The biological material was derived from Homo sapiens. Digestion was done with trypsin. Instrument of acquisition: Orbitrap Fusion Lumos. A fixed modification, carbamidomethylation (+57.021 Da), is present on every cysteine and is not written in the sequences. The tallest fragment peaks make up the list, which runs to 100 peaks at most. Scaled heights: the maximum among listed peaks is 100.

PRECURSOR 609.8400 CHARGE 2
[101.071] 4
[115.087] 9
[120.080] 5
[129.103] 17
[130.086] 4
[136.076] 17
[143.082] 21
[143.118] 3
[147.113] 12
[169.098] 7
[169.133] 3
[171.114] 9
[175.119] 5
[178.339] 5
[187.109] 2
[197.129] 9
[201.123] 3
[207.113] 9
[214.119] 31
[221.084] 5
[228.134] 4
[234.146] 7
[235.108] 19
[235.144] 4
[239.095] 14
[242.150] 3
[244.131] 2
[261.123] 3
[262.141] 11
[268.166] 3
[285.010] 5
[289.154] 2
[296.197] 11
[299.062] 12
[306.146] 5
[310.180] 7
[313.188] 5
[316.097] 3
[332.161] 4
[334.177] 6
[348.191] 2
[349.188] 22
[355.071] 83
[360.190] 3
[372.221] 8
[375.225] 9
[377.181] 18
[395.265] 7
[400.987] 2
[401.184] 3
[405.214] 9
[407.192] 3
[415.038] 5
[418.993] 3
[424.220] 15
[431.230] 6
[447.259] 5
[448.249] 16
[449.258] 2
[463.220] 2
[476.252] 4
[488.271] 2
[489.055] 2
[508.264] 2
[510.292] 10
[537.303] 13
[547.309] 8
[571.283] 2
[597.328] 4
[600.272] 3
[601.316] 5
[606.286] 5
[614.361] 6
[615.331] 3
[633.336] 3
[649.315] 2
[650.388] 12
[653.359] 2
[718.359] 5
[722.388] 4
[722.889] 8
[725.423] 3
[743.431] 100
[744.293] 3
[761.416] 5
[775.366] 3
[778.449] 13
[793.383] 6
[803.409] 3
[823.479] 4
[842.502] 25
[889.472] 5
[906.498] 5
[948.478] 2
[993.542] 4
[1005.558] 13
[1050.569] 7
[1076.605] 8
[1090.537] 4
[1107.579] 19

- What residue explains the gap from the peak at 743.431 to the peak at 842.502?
  A difference of 99.071 is observed; it matches valine (V), residue mass 99.068.

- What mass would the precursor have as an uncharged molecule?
  Taking the proton mass 1.00728 off the m/z and then multiplying by 2 gives 1217.665 Da.

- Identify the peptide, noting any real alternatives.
  1. AAAYVPVVVDSK (confidence 0.99)

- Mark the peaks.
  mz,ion
743.431,y7
214.119,b3
842.502,y8
349.188,a4
143.082,b2
377.181,b4
129.103,y1-H2O
136.076,imm(Y)
448.249,y4
1005.558,y9
147.113,y1
296.197,int. VPV
510.292,int. PVVVD
405.214,int. AAYV
115.087,a2
547.309,y5
372.221,y7++
1076.605,y10
395.265,int. VPVV
234.146,y2
431.230,int. AYVP
334.177,int. AYV
306.146,int. AAY
476.252,b5
597.328,int. PVVVDS
130.086,y1-NH3
725.423,y7-H2O